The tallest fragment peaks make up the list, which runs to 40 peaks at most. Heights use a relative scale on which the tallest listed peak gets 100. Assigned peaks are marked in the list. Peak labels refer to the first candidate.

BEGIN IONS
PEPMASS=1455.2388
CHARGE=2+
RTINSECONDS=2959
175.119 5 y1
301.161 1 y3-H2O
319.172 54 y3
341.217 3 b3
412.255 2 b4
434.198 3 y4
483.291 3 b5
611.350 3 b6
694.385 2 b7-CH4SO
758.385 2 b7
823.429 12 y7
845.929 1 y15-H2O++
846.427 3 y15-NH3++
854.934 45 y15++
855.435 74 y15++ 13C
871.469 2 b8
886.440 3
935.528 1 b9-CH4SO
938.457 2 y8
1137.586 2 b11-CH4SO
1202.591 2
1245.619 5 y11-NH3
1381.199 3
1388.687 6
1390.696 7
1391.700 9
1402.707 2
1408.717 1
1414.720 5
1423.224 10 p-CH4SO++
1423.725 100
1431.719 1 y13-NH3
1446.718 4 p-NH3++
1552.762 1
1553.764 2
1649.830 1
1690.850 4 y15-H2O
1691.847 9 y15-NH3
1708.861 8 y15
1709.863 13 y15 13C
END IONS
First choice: LVQAAQM[+15.9949]LQSDPYSVPARDYLIDGSR 0.90
Monoisotopic mass: 2908.4389 Da; Backbone bonds with an ion: 12 of 25; Precursor neutral mass: 2908.463 Da; Order not fixed by the main ion series: L1-Q3, Q9-D11, P12-R18, Y20-I22, G24-S25

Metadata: Source species: Homo sapiens. Proteolysis: trypsin. Note that fragmentation was by HCD.